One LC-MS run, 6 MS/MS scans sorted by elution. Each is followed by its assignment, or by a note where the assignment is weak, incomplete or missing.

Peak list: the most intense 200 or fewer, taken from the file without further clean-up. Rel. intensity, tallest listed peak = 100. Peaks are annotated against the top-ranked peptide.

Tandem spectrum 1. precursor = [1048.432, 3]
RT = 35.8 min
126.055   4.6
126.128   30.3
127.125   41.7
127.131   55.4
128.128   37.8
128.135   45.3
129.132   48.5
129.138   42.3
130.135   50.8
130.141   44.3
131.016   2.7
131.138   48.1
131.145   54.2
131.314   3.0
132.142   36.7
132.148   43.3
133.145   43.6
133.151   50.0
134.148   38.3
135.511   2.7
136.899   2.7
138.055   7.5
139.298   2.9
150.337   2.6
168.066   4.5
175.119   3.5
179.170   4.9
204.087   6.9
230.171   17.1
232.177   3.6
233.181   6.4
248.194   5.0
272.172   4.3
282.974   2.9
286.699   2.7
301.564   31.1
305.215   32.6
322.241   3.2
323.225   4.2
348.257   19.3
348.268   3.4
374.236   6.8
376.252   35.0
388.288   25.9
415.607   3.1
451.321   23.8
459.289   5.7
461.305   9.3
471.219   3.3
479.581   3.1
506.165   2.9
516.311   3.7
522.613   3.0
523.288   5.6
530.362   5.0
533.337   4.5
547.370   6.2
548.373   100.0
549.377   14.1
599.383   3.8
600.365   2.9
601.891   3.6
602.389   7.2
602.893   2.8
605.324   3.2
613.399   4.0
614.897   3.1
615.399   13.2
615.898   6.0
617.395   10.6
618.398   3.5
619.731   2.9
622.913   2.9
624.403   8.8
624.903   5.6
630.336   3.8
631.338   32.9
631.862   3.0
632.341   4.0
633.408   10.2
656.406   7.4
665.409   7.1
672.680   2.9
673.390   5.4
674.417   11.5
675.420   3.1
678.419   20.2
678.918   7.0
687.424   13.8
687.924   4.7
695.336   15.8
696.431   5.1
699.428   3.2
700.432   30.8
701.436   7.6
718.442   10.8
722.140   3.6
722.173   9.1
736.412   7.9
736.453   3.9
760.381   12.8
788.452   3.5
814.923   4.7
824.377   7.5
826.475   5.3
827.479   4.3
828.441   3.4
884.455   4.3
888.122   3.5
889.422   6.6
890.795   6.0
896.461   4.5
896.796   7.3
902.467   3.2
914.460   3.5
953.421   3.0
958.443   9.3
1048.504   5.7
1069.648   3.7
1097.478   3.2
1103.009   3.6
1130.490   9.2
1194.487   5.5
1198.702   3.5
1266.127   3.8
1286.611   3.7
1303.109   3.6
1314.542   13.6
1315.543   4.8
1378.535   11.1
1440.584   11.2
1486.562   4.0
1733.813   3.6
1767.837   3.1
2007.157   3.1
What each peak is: 451.32 is y1; 548.37 is y2; 673.39 is y6(2+); 376.25 is b1; 523.29 is b2; 695.34 is b4; 824.38 is b5; 953.42 is b6; 530.36 is y2-18; 617.40 is y3-98; 718.44 is y4-98; 624.40 is y6-98(2+); 736.41 is y8-98(2+); 459.29 is b2-64; 516.31 is b3-64; 631.34 is b4-64; 760.38 is b5-64; 889.42 is b6-64; 1194.49 is b9-98; 348.26 is a1; 305.22 is cleaved tag; 126.13 is reporter; 127.13 is reporter; 127.13 is reporter; 128.13 is reporter; 128.14 is reporter; 129.13 is reporter; 129.14 is reporter; 130.14 is reporter; 130.14 is reporter; 131.14 is reporter; 131.15 is reporter; 132.14 is reporter; 132.15 is reporter; 133.15 is reporter; 133.15 is reporter; 134.15 is reporter; 549.38 is y2 M+1; 618.40 is y3-98 M+1; 624.90 is y6-98(2+) M+1; 632.34 is b4-64 M+1
Likeliest peptide: (tmtpro)-AM(ox)GDEES(ph)GDS(ph)DGS(ph)PK(tmtpro)TS(ph)PK(tmtpro)
Assignment confidence: 95%
Alternative assignments: none in contention

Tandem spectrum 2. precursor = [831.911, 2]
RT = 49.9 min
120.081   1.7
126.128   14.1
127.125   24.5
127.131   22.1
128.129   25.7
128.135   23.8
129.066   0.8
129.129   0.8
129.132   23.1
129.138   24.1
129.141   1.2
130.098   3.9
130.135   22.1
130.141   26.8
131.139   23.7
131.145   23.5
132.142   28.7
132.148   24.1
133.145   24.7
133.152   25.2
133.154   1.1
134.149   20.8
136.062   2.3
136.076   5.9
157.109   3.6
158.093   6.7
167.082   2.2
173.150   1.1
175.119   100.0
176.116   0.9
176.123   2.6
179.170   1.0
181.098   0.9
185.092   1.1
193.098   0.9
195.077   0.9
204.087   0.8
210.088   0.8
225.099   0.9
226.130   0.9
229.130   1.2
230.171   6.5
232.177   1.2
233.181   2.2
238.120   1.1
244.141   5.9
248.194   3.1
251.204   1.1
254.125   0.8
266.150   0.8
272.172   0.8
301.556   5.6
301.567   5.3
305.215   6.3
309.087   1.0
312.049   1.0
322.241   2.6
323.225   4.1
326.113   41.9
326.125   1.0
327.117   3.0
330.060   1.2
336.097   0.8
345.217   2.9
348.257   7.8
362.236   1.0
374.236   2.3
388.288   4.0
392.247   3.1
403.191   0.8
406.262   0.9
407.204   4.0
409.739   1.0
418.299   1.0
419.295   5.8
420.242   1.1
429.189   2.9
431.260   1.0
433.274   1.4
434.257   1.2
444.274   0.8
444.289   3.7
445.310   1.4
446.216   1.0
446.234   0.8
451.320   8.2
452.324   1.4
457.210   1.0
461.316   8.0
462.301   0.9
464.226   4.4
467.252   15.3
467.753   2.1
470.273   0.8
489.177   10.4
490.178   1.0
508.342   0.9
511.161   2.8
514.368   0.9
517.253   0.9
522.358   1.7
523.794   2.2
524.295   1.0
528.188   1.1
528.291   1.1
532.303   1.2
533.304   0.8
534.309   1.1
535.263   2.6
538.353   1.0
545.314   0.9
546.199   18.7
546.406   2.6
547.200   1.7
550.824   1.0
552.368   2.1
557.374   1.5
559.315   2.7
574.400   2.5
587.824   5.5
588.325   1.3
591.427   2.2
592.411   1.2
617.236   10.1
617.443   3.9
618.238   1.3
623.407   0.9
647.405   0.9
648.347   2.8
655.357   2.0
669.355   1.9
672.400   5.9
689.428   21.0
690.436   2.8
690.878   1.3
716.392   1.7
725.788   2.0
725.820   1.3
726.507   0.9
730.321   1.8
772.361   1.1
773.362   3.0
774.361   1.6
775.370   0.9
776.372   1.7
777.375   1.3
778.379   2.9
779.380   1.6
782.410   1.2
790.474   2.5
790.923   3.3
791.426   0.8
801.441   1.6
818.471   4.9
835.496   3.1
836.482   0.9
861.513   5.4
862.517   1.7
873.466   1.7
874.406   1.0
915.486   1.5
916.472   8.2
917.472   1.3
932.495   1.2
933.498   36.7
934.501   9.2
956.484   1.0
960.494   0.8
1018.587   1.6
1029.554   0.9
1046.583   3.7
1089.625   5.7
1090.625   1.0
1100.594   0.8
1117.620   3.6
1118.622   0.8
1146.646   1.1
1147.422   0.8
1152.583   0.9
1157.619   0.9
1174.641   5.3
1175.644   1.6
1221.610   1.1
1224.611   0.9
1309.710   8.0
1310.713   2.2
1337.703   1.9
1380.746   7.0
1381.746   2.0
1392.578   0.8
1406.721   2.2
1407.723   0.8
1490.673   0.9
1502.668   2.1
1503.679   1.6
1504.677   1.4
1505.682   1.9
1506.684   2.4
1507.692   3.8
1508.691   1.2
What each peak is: 175.12 is y1; 326.11 is y2; 489.18 is y3; 546.20 is y4; 617.24 is y5; 730.32 is y6; 461.32 is b1; 574.40 is b2; 689.43 is b3; 818.47 is b4; 933.50 is b5; 467.25 is b5(2+); 1046.58 is b6; 523.79 is b6(2+); 1117.62 is b7; 559.32 is b7(2+); 1174.64 is b8; 587.82 is b8(2+); 1337.70 is b9; 669.36 is b9(2+); 157.11 is y1-18; 158.09 is y1-17; 309.09 is y2-17; 528.19 is y4-18; 557.37 is b2-17; 672.40 is b3-17; 801.44 is b4-17; 915.49 is b5-18; 916.47 is b5-17; 1029.55 is b6-17; 1100.59 is b7-17; 1157.62 is b8-17; 546.41 is a2; 790.47 is a4; 1018.59 is a6; 1089.63 is a7; 1146.65 is a8; 1309.71 is a9; 129.07 is internal-AG; 136.08 is imm Y; 305.22 is cleaved tag; 126.13 is reporter; 127.13 is reporter; 127.13 is reporter; 128.13 is reporter; 128.14 is reporter; 129.13 is reporter; 129.13 is reporter; 129.14 is reporter; 129.14 is reporter; 130.14 is reporter; 130.14 is reporter; 131.14 is reporter; 131.15 is reporter; 132.14 is reporter; 132.15 is reporter; 133.15 is reporter; 133.15 is reporter; 133.15 is reporter; 134.15 is reporter; 176.12 is y1 M+1; 327.12 is y2 M+1; 467.75 is b5(2+) M+1; 490.18 is y3 M+1; 524.30 is b6(2+) M+1; 547.20 is y4 M+1; 588.33 is b8(2+) M+1; 618.24 is y5 M+1; 690.44 is b3 M+1; 917.47 is b5-17 M+1; 934.50 is b5 M+1; 1090.63 is a7 M+1; 1118.62 is b7 M+1; 1175.64 is b8 M+1; 1310.71 is a9 M+1
Likeliest peptide: (tmtpro)-RLDEDLAGYC(triox)R
Assignment confidence: 90%
Alternative assignments: none in contention

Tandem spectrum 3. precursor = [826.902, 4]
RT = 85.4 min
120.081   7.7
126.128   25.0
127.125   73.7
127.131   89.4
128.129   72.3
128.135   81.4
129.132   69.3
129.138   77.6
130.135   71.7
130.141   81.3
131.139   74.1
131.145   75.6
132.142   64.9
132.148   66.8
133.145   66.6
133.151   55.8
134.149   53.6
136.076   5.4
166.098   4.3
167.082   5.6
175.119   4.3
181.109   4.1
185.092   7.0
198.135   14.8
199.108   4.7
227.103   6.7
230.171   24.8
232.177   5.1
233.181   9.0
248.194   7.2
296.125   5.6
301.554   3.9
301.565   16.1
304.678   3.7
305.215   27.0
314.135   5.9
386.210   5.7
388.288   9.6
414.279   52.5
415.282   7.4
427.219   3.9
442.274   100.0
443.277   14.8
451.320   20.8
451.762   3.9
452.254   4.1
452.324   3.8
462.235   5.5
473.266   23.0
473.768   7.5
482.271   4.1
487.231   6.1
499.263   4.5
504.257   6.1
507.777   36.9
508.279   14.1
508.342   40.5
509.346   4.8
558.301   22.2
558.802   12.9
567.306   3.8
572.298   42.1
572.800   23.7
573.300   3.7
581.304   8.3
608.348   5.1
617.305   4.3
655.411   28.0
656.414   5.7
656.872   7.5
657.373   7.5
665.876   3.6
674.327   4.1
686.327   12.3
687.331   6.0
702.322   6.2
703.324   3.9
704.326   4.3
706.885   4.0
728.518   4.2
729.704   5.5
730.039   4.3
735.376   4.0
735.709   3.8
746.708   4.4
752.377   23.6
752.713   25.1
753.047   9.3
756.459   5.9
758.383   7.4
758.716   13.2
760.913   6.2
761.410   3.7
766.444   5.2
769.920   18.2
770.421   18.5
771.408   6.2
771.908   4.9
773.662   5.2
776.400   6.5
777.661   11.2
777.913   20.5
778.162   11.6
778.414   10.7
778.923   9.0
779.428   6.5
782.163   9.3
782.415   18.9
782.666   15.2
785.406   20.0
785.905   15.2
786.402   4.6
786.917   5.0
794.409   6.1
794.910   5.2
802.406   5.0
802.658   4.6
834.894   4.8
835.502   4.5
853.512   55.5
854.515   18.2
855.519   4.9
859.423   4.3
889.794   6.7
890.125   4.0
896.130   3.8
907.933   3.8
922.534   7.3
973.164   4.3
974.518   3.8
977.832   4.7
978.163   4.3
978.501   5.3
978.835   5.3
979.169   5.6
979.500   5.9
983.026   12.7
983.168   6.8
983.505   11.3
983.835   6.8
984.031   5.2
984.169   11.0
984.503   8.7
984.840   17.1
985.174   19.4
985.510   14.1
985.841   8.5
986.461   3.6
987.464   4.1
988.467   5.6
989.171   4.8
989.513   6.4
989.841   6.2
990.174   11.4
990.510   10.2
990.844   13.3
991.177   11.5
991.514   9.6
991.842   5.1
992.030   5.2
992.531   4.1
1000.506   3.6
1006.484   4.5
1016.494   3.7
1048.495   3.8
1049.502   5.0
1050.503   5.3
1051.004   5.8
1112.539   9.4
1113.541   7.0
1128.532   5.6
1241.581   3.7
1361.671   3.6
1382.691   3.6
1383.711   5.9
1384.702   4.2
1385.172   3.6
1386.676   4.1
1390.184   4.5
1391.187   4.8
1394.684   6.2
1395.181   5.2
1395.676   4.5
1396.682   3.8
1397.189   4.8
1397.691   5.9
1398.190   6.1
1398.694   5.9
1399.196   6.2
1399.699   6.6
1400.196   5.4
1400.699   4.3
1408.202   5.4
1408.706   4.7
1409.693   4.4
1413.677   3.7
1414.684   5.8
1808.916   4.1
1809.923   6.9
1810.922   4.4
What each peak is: 451.32 is y1; 508.34 is y2; 655.41 is y3; 756.46 is y4; 853.51 is y5; 442.27 is b1; 473.27 is b5(2+); 835.50 is y5-18; 922.53 is y6-98; 656.87 is y9-98(2+); 769.92 is y11-98(2+); 983.03 is y15-98(2+); 608.35 is b3-18; 304.68 is b3-18(2+); 771.41 is b4-18; 386.21 is b4-18(2+); 507.78 is b6-98(2+); 572.30 is b7-98(2+); 704.33 is b9-18(2+); 785.41 is b11-98(2+); 414.28 is a1; 167.08 is internal-PS-18; 185.09 is internal-PS; 199.11 is internal-PT; 227.10 is internal-EP; 296.13 is internal-EPS-18; 314.14 is internal-EPS; 427.22 is internal-EPSL; 504.26 is internal-PSYR; 617.31 is internal-PESFR; 120.08 is imm F; 136.08 is imm Y; 305.22 is cleaved tag; 126.13 is reporter; 127.13 is reporter; 127.13 is reporter; 128.13 is reporter; 128.14 is reporter; 129.13 is reporter; 129.14 is reporter; 130.14 is reporter; 130.14 is reporter; 131.14 is reporter; 131.15 is reporter; 132.14 is reporter; 132.15 is reporter; 133.15 is reporter; 133.15 is reporter; 134.15 is reporter; 415.28 is a1 M+1; 443.28 is b1 M+1; 452.32 is y1 M+1; 473.77 is b5(2+) M+1; 508.28 is b6-98(2+) M+1; 509.35 is y2 M+1; 572.80 is b7-98(2+) M+1; 573.30 is b7-98(2+) M+2; 656.41 is y3 M+1; 657.37 is y9-98(2+) M+1; 770.42 is y11-98(2+) M+1; 785.91 is b11-98(2+) M+1; 786.40 is b11-98(2+) M+2; 854.52 is y5 M+1; 855.52 is y5 M+2
Likeliest peptide: (tmtpro)-HPSYRS(ph)EPSLEPESFRS(ph)PTFGK(tmtpro) picked at isotope +1
Assignment confidence: 95%
Alternative assignments: none in contention

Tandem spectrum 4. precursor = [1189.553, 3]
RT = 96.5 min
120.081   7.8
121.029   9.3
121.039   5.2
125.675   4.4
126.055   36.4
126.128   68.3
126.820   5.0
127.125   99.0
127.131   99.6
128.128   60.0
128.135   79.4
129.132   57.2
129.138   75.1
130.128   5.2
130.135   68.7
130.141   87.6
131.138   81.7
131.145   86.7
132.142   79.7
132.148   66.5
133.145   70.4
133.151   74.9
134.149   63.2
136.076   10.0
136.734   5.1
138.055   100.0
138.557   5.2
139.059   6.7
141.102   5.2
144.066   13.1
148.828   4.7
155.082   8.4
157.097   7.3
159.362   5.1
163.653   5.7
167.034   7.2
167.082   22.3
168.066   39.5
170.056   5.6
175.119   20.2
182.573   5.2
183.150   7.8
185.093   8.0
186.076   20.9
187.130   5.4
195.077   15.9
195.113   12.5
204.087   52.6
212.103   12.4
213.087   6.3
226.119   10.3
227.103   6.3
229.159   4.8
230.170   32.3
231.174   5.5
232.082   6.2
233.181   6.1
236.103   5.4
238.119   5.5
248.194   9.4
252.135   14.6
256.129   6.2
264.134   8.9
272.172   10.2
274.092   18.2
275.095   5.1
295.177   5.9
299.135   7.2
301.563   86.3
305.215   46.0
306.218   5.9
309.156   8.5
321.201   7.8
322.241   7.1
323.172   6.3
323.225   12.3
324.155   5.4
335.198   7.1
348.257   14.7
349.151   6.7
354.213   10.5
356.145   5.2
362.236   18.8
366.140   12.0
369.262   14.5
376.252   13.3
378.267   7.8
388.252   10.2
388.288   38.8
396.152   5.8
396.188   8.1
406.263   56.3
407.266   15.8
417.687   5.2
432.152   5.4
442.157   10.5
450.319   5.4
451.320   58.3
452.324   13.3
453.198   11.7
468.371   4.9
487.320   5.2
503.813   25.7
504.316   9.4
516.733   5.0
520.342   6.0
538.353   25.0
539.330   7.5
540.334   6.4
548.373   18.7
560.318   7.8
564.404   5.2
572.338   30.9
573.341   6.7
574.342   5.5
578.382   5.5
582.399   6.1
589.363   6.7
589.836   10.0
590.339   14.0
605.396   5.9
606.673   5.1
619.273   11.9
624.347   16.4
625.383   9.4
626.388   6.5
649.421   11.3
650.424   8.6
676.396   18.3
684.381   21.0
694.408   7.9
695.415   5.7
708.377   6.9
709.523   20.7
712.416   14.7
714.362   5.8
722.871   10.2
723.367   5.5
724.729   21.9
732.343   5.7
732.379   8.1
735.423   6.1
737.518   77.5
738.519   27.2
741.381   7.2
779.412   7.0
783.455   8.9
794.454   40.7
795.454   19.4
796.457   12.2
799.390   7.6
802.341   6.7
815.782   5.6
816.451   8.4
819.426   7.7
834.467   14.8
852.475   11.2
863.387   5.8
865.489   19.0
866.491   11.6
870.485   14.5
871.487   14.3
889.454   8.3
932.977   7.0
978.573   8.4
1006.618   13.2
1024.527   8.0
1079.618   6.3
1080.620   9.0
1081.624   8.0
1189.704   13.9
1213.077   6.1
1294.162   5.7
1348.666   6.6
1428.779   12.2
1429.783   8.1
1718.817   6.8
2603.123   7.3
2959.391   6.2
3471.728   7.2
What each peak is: 451.32 is y1; 538.35 is y2; 625.38 is y3; 712.42 is y4; 783.46 is y5; 870.49 is y6; 737.52 is b1; 369.26 is b1(2+); 1006.62 is b4; 503.81 is b4(2+); 589.84 is b6(2+); 520.34 is y2-18; 694.41 is y4-18; 852.48 is y6-18; 624.35 is b7-98(2+); 779.41 is b9-98(2+); 709.52 is a1; 212.10 is internal-PGG; 252.14 is internal-PPG; 299.14 is internal-PGGS; 309.16 is internal-PPGG; 396.19 is internal-PPGGS; 442.16 is internal-PGDGD; 120.08 is imm F; 136.08 is imm Y; 305.22 is cleaved tag; 126.13 is reporter; 127.13 is reporter; 127.13 is reporter; 128.13 is reporter; 128.14 is reporter; 129.13 is reporter; 129.14 is reporter; 130.13 is reporter; 130.14 is reporter; 130.14 is reporter; 131.14 is reporter; 131.15 is reporter; 132.14 is reporter; 132.15 is reporter; 133.15 is reporter; 133.15 is reporter; 134.15 is reporter; 306.22 is cleaved tag M+1; 452.32 is y1 M+1; 504.32 is b4(2+) M+1; 590.34 is b6(2+) M+1; 626.39 is y3 M+1; 695.42 is y4-18 M+1; 738.52 is b1 M+1; 871.49 is y6 M+1
Likeliest peptide: (tmtpro)-K(tmtpro)PGDGDS(ph)FYS(ph)DFPPGGSTNSASSSK(tmtpro) picked at isotope +2
Assignment confidence: 40%
Alternative assignments: (tmtpro)-K(tmtpro)PGDGDS(ph)FYSDFPPGGS(ph)TNSASSSK(tmtpro) picked at isotope +2 (confidence 20%); (tmtpro)-K(tmtpro)PGDGDS(ph)FYSDFPPGGST(ph)NSASSSK(tmtpro) picked at isotope +2 (confidence 15%); (tmtpro)-K(tmtpro)PGDGDS(ph)FYSDFPPGGS(ph)TN(deam)SASSSK(tmtpro) picked at isotope +1 (confidence 10%); none of these (confidence 15%)

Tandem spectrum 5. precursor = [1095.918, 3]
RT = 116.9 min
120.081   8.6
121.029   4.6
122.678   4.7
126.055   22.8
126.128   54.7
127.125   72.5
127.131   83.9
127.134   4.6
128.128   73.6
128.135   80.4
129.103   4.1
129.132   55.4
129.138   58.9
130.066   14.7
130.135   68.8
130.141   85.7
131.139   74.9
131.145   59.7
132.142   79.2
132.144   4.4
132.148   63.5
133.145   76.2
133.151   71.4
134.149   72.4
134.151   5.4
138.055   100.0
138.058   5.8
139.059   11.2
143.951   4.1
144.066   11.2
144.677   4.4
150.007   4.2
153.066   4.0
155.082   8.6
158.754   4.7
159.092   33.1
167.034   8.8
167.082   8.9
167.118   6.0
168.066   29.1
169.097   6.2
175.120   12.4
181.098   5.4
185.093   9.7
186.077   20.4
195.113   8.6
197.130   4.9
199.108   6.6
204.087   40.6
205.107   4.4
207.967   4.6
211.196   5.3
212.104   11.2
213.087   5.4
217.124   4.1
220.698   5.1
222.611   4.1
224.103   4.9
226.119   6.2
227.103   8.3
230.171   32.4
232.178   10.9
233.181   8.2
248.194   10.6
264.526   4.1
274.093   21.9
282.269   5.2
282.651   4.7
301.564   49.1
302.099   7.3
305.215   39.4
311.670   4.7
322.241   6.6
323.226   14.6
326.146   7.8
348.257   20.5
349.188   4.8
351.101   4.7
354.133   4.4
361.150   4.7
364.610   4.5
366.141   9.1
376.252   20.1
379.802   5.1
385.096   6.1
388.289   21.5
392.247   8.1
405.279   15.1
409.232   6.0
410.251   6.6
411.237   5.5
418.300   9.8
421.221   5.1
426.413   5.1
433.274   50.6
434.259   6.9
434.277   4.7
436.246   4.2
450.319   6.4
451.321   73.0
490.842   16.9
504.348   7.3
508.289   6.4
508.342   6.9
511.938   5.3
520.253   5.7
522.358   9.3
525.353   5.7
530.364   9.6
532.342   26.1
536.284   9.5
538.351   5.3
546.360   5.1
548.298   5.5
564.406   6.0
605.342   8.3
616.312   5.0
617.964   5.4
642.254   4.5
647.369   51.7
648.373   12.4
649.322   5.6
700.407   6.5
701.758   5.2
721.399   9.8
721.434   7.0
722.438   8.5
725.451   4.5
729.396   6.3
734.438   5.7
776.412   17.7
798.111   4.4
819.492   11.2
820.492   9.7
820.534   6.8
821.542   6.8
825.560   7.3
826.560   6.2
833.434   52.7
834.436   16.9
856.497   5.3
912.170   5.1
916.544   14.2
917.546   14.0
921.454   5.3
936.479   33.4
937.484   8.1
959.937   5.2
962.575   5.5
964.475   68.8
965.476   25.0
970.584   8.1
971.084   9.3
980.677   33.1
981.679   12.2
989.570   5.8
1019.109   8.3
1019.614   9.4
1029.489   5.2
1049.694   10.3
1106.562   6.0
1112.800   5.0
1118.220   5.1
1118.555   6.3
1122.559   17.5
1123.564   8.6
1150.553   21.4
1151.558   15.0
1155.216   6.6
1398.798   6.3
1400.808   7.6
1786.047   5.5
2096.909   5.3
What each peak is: 451.32 is y1; 980.68 is y3; 490.84 is y3(2+); 433.27 is b1; 532.34 is b2; 647.37 is b3; 776.41 is b4; 833.43 is b5; 964.48 is b6; 1150.55 is b7; 1049.69 is y4-98; 525.35 is y4-98(2+); 856.50 is y9-18(2+); 970.58 is y12-98(2+); 1019.11 is y13-98(2+); 405.28 is a1; 504.35 is a2; 936.48 is a6; 1122.56 is a7; 302.10 is internal-DEG; 326.15 is internal-PNN; 520.25 is internal-PPPNN; 536.28 is internal-PPNNL; 159.09 is imm W; 305.22 is cleaved tag; 126.13 is reporter; 127.13 is reporter; 127.13 is reporter; 127.13 is reporter; 128.13 is reporter; 128.14 is reporter; 129.13 is reporter; 129.14 is reporter; 130.14 is reporter; 130.14 is reporter; 131.14 is reporter; 131.15 is reporter; 132.14 is reporter; 132.14 is reporter; 132.15 is reporter; 133.15 is reporter; 133.15 is reporter; 134.15 is reporter; 134.15 is reporter; 434.28 is b1 M+1; 648.37 is b3 M+1; 834.44 is b5 M+1; 937.48 is a6 M+1; 965.48 is b6 M+1; 971.08 is y12-98(2+) M+1; 981.68 is y3 M+1; 1019.61 is y13-98(2+) M+1; 1123.56 is a7 M+1; 1151.56 is b7 M+1
Likeliest peptide: (tmtpro)-QVDEGMWPPPNNLLNQS(ph)PK(tmtpro)K(tmtpro) picked at isotope +1
Assignment confidence: 99%
Alternative assignments: none in contention

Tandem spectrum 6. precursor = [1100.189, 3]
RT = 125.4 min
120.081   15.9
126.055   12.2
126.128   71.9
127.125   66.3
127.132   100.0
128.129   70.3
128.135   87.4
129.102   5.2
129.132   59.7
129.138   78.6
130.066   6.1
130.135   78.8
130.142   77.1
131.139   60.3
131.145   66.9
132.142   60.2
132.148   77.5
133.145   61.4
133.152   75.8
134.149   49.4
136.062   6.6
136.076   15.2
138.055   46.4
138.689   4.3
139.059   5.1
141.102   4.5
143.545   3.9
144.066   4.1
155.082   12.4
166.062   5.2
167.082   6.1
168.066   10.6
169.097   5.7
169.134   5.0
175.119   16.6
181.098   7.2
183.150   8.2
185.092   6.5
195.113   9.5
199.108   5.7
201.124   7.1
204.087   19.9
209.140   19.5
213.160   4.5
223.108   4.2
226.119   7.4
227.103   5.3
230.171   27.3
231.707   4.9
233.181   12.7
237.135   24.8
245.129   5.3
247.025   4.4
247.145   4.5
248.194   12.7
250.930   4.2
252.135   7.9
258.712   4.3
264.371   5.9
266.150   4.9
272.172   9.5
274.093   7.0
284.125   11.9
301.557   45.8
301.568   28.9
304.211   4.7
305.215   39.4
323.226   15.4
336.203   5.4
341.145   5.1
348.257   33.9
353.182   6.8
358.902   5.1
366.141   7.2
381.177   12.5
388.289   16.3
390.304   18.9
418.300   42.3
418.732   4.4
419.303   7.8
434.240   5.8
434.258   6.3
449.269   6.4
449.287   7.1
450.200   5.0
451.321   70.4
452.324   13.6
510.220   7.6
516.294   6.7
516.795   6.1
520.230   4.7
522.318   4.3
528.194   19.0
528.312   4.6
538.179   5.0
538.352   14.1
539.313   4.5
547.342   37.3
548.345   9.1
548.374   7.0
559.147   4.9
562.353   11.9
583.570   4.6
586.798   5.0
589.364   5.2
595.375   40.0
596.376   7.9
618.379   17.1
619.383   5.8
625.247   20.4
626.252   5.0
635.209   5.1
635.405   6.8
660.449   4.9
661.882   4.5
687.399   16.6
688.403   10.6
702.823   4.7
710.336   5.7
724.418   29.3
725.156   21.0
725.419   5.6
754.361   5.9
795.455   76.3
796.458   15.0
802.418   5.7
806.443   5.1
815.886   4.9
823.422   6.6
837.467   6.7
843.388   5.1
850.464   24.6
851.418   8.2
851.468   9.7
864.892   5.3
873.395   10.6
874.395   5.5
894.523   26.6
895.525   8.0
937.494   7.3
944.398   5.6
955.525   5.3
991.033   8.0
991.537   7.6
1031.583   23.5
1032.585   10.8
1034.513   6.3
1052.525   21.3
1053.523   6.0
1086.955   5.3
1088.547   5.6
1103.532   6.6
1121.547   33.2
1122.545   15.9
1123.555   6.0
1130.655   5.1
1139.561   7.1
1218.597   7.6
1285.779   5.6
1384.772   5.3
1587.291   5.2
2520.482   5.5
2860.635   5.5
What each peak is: 451.32 is y1; 538.35 is y2; 595.38 is y3; 724.42 is y4; 795.46 is y5; 894.52 is y6; 1031.58 is y7; 516.29 is y7(2+); 1130.66 is y8; 991.03 is y16(2+); 418.30 is b1; 547.34 is b2; 618.38 is b3; 687.40 is b4-98; 850.46 is b5-98; 937.49 is b6-98; 1052.53 is b7-98; 390.30 is a1; 252.14 is internal-PPG; 284.13 is internal-PGE; 336.20 is internal-VHV; 381.18 is internal-PPGE; 449.29 is internal-LVHV; 510.22 is internal-PPGEE; 528.19 is internal-PGEED; 625.25 is internal-PPGEED; 136.08 is imm Y; 305.22 is cleaved tag; 126.13 is reporter; 127.13 is reporter; 127.13 is reporter; 128.13 is reporter; 128.14 is reporter; 129.13 is reporter; 129.14 is reporter; 130.14 is reporter; 130.14 is reporter; 131.14 is reporter; 131.15 is reporter; 132.14 is reporter; 132.15 is reporter; 133.15 is reporter; 133.15 is reporter; 134.15 is reporter; 419.30 is b1 M+1; 452.32 is y1 M+1; 516.80 is y7(2+) M+1; 548.35 is b2 M+1; 596.38 is y3 M+1; 619.38 is b3 M+1; 626.25 is internal-PPGEED M+1; 688.40 is b4-98 M+1; 725.42 is y4 M+1; 796.46 is y5 M+1; 851.47 is b5-98 M+1; 895.53 is y6 M+1; 991.54 is y16(2+) M+1; 1032.59 is y7 M+1; 1053.52 is b7-98 M+1
Likeliest peptide: (tmtpro)-LEAS(ph)YSDS(ph)PPGEEDLLVHVAEGSK(tmtpro) picked at isotope +1
Assignment confidence: 70%
Alternative assignments: (tmtpro)-LEASYS(ph)DS(ph)PPGEEDLLVHVAEGSK(tmtpro) picked at isotope +1 (confidence 25%)

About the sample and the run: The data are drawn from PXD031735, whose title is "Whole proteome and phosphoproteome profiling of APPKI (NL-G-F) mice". Sample origin: Mus musculus. The peptides come from proteins digested with trypsin. MS2 spectra: HCD, acquired on Q Exactive HF.